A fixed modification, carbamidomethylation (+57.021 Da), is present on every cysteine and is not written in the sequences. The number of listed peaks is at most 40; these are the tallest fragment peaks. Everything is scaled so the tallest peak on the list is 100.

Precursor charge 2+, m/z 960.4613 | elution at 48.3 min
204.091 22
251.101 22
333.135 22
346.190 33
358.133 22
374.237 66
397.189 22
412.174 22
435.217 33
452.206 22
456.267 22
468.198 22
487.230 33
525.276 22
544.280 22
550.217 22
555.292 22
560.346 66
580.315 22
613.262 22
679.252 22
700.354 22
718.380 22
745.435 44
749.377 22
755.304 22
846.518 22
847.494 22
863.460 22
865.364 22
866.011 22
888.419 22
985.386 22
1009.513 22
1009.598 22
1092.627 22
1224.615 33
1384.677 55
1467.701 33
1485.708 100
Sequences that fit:
1. YSIATCGGTYTGQSVNLK, 0.90
Mods: only the fixed ones
Molecular formula: C82H130N22O29S
Mass error: -0.7 ppm
Share of listed intensity explained: 41%
Bonds covered: 8 of 17
Measured neutral mass: 1918.908 Da
Residues whose order the peaks leave open: Y1-S2, I3-A4, G7-T9, Y10-T11, G12-Q13, S14-V15, N16-K18
Annotated peaks: 374.237 y3; 560.346 y5; 745.435 y7; 1009.513 y9; 1224.615 y12; 1384.677 y13; 1485.708 y14; 251.101 b2; 435.217 b4; 1467.701 y14-H2O

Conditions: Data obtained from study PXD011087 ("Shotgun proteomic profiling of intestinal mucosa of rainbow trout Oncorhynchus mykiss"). The biological source of the sample is Oncorhynchus mykiss. Rainbow trout were bath-exposed to Yersinia ruckeri biotype 1 (CSF007-82) or biotype 2 (A7959-11), or mock-exposed to sterile broth, and the posterior intestinal mucosa was sampled to profile proteome changes. Pools of three fish form three biological replicates per group; these runs are the information-dependent acquisition runs at 3 days post exposure. The sample: material: posterior intestinal mucosa; treatment: Yersinia ruckeri biotype 1 (CSF007-82) bath exposure; time: 3 days post exposure; extract: FASP tryptic digest. For digestion, trypsin was used. Source instrument: TripleTOF 5600.